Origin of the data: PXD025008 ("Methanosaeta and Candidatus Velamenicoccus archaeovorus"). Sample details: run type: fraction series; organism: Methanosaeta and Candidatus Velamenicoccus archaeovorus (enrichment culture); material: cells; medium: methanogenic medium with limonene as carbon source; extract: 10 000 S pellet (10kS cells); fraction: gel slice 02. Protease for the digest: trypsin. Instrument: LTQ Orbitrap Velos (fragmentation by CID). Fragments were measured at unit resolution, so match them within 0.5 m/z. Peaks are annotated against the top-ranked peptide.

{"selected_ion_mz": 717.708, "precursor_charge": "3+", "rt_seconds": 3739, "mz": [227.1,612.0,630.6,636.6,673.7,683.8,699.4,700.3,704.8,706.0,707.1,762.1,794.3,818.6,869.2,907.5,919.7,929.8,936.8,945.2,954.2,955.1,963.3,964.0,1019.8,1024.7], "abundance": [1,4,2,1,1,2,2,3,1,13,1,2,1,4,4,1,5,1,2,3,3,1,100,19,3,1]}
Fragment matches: 762.1 y12++, 818.6 y13++, 869.2 y14++, 919.7 y15++, 963.3 y16++, 1019.8 y17++
What it could be:
1. LISTTLDEEEIFQKLDEK (fairly high, 90%)
Share of listed intensity explained: 64%
Bond coverage: 6 of 17